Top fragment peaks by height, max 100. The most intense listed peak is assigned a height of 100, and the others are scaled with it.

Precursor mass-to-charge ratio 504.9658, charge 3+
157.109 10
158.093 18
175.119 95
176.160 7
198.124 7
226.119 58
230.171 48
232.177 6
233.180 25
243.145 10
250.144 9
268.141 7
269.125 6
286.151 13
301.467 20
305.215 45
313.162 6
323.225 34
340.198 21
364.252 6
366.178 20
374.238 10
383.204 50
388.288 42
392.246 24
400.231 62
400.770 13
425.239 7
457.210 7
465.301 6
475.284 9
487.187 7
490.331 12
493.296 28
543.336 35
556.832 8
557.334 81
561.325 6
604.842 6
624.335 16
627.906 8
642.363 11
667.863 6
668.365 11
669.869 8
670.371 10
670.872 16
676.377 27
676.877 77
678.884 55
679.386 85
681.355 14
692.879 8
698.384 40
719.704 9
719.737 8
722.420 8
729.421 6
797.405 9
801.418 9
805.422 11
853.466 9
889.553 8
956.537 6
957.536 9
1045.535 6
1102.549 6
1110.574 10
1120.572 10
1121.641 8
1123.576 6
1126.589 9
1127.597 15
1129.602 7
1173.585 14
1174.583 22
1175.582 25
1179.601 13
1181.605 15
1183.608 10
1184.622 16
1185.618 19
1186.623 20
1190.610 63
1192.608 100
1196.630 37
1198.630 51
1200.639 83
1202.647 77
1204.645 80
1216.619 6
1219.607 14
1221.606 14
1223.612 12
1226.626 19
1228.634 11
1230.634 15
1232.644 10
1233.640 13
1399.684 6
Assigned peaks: y1 = 175.119, y3 = 400.231, y5 = 889.553, y7 = 1121.641, y7^2 = 561.325, b1 = 392.246, b2 = 493.296, b3 = 624.335, b4 = 681.355, b5^2 = 557.334, y1-H2O = 157.109, y1-NH3 = 158.093, y2-NH3 = 286.151, y3-NH3 = 383.204, b2-H2O = 475.284, a1 = 364.252, a2 = 465.301, int(TMGK(tmtpro)) = 722.420, intact tag = 305.215
Assignment: (tmtpro)-STMGK(tmtpro)PQR
Est. probability: 99%
Modified residues: a TMTpro tag on the N-terminus and a TMTpro tag on K5; Monoisotopic mass: 1511.8739 Da; Source protein: Large ribosomal subunit protein uL1 (Rpl10a, P53026); Measured neutral mass: 1511.876 Da

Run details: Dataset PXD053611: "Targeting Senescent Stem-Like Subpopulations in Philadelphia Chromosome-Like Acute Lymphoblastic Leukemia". This sample is of Mus musculus origin. Recorded for this sample: run type: fraction series; material: leukemia cells from xenograft; health: CRLF2-rearranged Ph-like B-cell acute lymphoblastic leukemia; treatment: ruxolitinib in vivo; extract: TiO2 phosphopeptide enrichment; mixed channels: ruxolitinib 0, 3, 7, 28, 56 days in two xenograft models; fraction: 3. Cleaved with trypsin. Fragmentation by HCD; spectra measured on Q Exactive HF.